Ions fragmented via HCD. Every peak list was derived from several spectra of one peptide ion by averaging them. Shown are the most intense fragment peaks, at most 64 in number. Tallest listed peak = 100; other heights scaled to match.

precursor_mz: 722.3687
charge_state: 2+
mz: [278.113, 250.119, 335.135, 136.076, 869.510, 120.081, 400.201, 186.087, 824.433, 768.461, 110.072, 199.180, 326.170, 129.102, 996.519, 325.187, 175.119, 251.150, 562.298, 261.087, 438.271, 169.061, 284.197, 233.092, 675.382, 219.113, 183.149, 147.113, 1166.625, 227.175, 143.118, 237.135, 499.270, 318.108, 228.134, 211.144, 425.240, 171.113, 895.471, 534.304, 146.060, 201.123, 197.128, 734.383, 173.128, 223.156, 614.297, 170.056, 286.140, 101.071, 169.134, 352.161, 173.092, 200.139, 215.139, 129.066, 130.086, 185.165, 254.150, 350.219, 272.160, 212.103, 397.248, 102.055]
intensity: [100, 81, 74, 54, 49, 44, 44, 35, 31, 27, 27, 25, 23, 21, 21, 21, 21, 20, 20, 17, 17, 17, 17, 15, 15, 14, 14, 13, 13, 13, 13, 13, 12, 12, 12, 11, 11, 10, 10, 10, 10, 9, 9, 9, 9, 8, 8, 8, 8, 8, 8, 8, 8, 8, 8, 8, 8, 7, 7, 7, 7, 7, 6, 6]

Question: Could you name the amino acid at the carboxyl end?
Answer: That is methionine (M).

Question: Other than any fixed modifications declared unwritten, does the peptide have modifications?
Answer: No, none.

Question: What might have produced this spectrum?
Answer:
#1 NYGITAPIDVHLM [99%]

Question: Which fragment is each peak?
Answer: 278.113 -> b2; 250.119 -> a2; 335.135 -> b3; 136.076 -> Imm-Y; 400.201 -> y3; 824.433 -> y7; 110.072 -> Imm-H; 326.170 -> int. PID; 996.519 -> y9; 251.150 -> int. HL; 562.298 -> int. PIDVH; 261.087 -> b2-NH3; 675.382 -> int. PIDVHL; 183.149 -> int. PI-CO; 1166.625 -> y11; 143.118 -> int. GI-CO; 237.135 -> int. VH; 499.270 -> y4; 318.108 -> b3-NH3; 211.144 -> int. PI; 425.240 -> int. PIDV; 171.113 -> int. GI; 895.471 -> y8; 197.128 -> int. IT-H2O; 223.156 -> int. HL-CO; 614.297 -> y5; 352.161 -> int. DVH; 173.092 -> int. TA; 215.139 -> int. IT; 254.150 -> int. GIT-H2O; 350.219 -> int. VHL; 272.160 -> int. GIT

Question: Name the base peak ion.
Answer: Peak at m/z 278.113, assigned b2: the first 2 residues (NY), charge 1+.